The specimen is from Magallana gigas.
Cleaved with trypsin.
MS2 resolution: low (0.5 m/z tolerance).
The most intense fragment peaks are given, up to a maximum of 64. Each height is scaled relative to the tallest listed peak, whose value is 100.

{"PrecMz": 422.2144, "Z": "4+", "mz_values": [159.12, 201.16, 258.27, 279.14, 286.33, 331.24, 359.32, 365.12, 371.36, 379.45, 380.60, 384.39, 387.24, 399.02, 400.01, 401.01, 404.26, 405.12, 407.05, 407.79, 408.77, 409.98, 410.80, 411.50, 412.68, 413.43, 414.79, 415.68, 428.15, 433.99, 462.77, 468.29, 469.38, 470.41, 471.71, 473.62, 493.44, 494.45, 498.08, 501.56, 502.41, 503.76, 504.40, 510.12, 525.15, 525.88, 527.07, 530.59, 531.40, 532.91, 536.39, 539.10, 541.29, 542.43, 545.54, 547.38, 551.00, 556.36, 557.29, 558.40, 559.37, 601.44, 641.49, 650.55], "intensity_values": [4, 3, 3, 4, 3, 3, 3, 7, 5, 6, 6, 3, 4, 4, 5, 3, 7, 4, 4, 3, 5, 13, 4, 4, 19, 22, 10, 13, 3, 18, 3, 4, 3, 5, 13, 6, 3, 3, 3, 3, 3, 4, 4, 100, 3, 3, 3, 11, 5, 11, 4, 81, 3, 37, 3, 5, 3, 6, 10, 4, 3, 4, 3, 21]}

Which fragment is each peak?
470.41 (y4) | 557.29 (y5) | 650.55 (y12^2) | 471.71 (y13^3) | 510.12 (y14^3) | 539.10 (y15^3) | 159.12 (b2) | 387.24 (b4) | 558.40 (y5 iso1)

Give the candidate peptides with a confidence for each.
ASDIPKEGETTSVSHK
Confidence in the match: very high, 99%
Next best: -

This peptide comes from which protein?
Probable proline--tRNA ligase, mitochondrial (CGI_10019275, K1RN82), residues 44 to 59; it is shared, with other genes numbering 1.